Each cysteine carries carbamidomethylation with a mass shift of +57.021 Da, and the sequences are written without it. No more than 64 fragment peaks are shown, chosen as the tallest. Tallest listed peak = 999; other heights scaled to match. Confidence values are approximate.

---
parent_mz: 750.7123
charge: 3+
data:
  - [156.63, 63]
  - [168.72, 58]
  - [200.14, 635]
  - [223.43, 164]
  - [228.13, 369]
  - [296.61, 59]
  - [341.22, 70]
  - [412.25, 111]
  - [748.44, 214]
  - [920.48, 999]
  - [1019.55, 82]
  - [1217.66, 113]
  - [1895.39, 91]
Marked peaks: y6 (748.44), y8 +GD (920.48), y9 +V (1019.55), y11 +PT (1217.66), b2 +NI (228.13), b3 +L (341.22), b4 +A (412.25), a2 (200.14)
Top candidate: NILAFMNDNPTVGDFAELIR (prob. 90%)
Molecular formula: C100H156N26O31S; Calculated mass: 2249.1151 Da; Precursor error: +0.0 ppm; Matched intensity: 86%; From protein: Uncharacterized protein (NVIE_019030, A0A060HSL6); Residues: 32-51; Stretches of unproven order: N1-I2, F5-N9, P10-T11, G13-D14, F15-R20

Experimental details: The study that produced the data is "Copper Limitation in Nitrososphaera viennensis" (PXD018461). The sample originates from Nitrososphaera viennensis EN76. The study examines how the soil ammonia-oxidizing archaeon Nitrososphaera viennensis responds to copper limitation induced by the chelator TETA. Transcriptomics compared copper-limited and copper-replete cultures. Proteomics covered only two copper-limited cultures harvested on day 13, with no control proteomes. Proteins were digested with trypsin. The measurements were made on Q Exactive Plus. Processing: isotope clusters collapsed and converted to charge 1; other peaks left as measured.